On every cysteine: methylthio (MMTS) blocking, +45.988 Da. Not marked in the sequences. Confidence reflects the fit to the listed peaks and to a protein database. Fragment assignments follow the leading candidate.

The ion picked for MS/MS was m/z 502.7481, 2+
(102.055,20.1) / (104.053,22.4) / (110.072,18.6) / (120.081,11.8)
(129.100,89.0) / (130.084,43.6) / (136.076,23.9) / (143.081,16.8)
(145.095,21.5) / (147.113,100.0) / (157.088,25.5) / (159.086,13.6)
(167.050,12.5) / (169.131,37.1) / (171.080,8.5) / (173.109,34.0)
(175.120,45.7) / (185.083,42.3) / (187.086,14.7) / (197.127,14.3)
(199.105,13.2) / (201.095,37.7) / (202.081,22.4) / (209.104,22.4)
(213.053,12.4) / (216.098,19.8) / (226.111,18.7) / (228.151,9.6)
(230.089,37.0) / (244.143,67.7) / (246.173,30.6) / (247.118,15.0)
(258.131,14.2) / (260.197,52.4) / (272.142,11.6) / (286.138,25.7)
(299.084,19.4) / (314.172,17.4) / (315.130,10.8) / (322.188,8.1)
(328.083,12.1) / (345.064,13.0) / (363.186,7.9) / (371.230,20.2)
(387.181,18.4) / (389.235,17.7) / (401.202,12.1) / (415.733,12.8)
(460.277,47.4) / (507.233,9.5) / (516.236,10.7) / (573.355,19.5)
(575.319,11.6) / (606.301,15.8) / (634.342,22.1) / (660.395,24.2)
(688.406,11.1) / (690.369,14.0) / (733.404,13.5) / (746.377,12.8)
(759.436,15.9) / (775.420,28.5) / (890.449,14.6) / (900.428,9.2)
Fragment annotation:
ion	m/z
y1	147.11
y2	260.20
y3	389.24
y4	460.28
y5	573.36
y6	660.40
y7	775.42
y8	890.45
y3-H2O	371.23
y6-NH3^2	322.19
b2-NH3	213.05
a2	202.08
internal LAE	314.17
internal SLAE	401.20
immonium E	102.06
Ranking:
1. NDDSLAEIK (prob. 0.99)
Modifications: none; Molecular formula: C41H69N11O18; Calculated monoisotopic mass: 1003.4822 Da; Precursor error: -0.6 ppm; Backbone bonds with an ion: 8 of 8; Observed mass: 1003.482 Da

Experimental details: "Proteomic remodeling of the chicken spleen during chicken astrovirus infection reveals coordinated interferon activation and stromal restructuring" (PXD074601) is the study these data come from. The sample was obtained from Gallus gallus. Experimental condition: strain: specific-pathogen-free White Leghorn; material: spleen; time: 4 days post-infection. Protease: trypsin. The instrument used was Q Exactive.